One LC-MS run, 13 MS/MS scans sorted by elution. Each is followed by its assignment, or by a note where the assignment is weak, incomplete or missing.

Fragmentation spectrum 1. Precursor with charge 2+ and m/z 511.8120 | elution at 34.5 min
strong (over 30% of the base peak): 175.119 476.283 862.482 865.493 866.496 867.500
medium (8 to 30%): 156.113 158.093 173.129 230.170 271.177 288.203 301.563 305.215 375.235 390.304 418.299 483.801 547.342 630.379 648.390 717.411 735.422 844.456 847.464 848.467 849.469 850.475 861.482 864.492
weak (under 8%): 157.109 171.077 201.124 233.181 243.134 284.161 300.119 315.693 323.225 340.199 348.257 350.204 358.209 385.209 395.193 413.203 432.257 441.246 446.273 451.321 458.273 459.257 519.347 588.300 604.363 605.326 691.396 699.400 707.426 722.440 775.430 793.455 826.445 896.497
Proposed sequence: unassigned

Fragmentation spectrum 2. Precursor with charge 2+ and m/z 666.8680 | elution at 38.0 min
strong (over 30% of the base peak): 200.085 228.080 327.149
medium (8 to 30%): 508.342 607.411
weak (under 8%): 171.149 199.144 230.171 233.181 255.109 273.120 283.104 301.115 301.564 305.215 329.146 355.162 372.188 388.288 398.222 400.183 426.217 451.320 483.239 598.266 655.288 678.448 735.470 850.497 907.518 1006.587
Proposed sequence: (ac)-M(ox)SSPPPARK(tmtpro), 0.25
Peak annotations:
607.41: y2
451.32: y1
655.29: b6
305.22: tag ion
678.45: y3

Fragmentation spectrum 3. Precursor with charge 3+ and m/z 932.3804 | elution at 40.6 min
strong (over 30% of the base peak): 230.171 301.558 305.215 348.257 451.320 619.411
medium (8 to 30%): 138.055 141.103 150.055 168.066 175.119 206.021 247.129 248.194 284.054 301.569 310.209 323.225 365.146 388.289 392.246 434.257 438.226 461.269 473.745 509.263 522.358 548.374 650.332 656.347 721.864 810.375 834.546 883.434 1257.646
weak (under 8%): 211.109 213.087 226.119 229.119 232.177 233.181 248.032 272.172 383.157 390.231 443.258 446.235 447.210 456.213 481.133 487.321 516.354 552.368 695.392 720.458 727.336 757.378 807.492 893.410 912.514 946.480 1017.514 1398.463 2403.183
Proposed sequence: no peptide assigned

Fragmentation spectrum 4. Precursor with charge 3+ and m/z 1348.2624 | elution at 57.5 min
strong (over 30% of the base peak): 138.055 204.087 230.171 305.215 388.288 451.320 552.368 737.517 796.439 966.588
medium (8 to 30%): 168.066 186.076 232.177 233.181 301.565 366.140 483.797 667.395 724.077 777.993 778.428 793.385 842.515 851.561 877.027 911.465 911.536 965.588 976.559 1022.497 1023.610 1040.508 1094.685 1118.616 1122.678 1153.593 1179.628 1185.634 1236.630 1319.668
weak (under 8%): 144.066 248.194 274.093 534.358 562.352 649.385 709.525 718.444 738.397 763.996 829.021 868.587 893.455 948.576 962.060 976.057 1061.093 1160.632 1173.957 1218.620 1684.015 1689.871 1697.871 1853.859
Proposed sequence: unknown

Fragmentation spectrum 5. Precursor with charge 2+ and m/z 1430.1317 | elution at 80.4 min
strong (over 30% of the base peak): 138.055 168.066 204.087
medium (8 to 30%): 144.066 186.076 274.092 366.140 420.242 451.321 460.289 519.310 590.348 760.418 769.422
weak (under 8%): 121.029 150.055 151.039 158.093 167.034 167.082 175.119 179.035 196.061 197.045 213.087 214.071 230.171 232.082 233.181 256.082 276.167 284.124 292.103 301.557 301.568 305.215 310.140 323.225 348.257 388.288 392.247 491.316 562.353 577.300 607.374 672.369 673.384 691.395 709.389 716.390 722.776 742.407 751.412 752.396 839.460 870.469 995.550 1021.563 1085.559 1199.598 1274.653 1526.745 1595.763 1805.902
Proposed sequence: (tmtpro)-DSLFT(ph)PEDS(ph)GFC(cam)SLSWDK(tmtpro), 0.15 / (tmtpro)-DSLFT(ph)PEDSGFC(cam)S(ph)LSWDK(tmtpro), 0.10
Peak annotations under the best match:
420.24: b1
451.32: y1
305.22: tag ion
1021.56: y6-H2O
1199.60: y7
392.25: a1
839.46: y4

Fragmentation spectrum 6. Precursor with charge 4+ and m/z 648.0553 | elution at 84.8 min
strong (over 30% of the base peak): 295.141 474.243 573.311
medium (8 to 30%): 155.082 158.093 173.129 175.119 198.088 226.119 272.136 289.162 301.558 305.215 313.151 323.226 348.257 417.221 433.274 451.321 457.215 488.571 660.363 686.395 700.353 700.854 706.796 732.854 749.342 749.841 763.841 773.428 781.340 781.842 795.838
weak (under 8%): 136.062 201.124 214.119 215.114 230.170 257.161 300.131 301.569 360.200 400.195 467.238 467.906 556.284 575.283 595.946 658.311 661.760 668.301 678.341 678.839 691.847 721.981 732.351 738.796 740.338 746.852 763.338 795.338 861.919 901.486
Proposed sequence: no peptide assigned

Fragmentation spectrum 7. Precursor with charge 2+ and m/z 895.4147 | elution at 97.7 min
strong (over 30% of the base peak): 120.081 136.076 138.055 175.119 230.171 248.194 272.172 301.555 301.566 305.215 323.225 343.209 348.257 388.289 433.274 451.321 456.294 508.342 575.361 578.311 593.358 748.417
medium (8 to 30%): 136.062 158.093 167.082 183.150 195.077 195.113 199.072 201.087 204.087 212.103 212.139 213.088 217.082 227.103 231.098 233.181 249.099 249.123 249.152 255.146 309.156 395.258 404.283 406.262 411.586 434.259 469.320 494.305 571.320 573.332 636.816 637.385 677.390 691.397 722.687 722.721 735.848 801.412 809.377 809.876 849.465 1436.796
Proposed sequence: (tmtpro)-SVEAGGS(ph)T(ph)EGK(tmtpro), 0.50
Peak annotations:
451.32: y1
748.42: b5
305.22: tag ion
508.34: y2
637.39: y3
691.40: b4

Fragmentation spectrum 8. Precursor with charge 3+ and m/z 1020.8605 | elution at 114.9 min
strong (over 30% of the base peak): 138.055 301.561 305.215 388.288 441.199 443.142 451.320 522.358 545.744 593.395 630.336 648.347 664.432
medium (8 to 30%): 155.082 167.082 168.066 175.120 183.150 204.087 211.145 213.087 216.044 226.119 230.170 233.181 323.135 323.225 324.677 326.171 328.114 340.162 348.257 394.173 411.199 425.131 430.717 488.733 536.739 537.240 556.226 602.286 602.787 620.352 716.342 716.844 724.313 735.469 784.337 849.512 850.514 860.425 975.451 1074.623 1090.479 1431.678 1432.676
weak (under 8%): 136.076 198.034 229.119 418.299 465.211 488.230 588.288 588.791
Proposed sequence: unassigned

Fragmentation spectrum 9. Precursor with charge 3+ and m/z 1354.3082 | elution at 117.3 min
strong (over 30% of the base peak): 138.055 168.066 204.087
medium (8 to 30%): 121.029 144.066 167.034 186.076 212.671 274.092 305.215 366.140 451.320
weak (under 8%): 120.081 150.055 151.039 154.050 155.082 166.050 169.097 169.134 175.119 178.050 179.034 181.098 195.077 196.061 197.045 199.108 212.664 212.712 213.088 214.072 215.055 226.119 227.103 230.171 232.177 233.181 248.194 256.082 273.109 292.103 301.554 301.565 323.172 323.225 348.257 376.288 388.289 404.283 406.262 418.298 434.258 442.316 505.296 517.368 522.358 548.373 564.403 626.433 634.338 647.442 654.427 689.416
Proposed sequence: no reliable match

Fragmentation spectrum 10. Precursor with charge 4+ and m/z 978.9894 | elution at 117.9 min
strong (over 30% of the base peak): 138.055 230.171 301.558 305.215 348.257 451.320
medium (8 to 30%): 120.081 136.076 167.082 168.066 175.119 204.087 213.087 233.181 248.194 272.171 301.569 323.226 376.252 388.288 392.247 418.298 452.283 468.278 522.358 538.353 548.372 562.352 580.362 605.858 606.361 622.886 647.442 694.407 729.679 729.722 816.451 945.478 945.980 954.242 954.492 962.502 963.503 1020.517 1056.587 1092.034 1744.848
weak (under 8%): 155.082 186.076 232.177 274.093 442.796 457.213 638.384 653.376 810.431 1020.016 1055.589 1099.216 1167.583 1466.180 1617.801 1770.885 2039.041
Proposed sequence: no reliable match

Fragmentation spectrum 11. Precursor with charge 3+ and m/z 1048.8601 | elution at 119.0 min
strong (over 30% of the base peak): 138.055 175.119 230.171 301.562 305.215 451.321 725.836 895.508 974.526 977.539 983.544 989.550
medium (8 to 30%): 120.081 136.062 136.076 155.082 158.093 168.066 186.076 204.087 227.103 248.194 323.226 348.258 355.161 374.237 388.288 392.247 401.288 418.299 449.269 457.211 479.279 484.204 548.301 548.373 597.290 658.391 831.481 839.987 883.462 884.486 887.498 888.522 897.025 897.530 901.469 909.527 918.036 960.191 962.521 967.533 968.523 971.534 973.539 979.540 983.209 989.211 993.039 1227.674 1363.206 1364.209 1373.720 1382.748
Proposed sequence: no confident match

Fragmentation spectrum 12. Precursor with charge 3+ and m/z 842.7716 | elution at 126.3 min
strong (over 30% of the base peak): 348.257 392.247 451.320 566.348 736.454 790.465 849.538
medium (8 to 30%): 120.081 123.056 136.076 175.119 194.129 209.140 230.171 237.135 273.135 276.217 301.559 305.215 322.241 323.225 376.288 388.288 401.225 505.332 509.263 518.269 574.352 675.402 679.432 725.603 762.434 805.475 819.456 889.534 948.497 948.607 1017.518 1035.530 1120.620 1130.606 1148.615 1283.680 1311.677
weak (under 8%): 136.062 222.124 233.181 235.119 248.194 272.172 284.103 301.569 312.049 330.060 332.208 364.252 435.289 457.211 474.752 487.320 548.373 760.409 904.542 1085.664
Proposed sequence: (tmtpro)-NPDLGFSDYAAAQLRQYHR, 0.45
Peak annotations:
305.22: tag ion
120.08: Imm-F
948.50: b6
1017.52: b7-H2O
1035.53: b7
136.08: Imm-Y
175.12: y1

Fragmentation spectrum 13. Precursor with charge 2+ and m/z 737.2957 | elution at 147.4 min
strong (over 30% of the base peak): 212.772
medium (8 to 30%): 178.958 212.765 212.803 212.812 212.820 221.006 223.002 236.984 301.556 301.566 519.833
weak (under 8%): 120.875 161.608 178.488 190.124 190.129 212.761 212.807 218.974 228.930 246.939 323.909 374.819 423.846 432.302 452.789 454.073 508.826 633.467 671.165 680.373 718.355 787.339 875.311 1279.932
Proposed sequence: unidentified

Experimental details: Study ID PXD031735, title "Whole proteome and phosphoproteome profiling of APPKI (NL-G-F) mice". The origin of the sample is Mus musculus. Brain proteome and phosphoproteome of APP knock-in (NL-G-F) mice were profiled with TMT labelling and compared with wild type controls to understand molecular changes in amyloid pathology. Digestion was done with trypsin. Spectra were recorded on Q Exactive HF using HCD fragmentation.